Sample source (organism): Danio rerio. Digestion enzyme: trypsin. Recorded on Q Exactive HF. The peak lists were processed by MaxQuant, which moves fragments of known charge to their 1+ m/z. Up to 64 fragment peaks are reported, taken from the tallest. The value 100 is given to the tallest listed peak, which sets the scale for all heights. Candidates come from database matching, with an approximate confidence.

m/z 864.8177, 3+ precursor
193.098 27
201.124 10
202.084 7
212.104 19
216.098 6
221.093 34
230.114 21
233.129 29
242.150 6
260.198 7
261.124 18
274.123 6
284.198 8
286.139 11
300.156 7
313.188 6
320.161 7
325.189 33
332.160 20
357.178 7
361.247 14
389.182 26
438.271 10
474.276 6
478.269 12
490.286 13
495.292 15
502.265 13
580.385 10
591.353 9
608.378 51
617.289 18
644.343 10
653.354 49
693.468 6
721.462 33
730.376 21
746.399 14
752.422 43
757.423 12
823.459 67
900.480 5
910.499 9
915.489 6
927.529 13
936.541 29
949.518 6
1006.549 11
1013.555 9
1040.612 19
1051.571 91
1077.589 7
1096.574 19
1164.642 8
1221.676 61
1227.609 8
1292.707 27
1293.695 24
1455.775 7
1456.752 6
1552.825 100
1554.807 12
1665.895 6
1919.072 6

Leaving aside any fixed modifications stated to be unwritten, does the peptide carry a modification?
No, there is none to report.

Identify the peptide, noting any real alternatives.
GYVPNILGIIPYAGIDLAVYETLK 99%

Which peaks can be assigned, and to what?
a2 (193.10) | PN internal (212.10) | b2 (221.09) | PY-CO internal (233.13) | AGI internal (242.15) | y2 (260.20) | PY internal (261.12) | ILG internal (284.20) | GID internal (286.14) | DLA internal (300.16) | b3 (320.16) | PNI internal (325.19) | PYA internal (332.16) | AGID internal (357.18) | y3 (361.25) | PYAG internal (389.18) | PNIL internal (438.27) | y4 (490.29) | PNILG internal (495.29) | PYAGI internal (502.27) | PNILGI internal (608.38) | b6 (644.34) | y5 (653.35) | y6 (752.42) | b7 (757.42) | y7 (823.46) | b9-NH3 (910.50) | b9 (927.53) | y8 (936.54) | b10 (1040.61) | y9 (1051.57) | y10 (1164.64) | y11 (1221.68) | y12 (1292.71) | y13 (1455.78) | y14 (1552.83) | y15 (1665.90)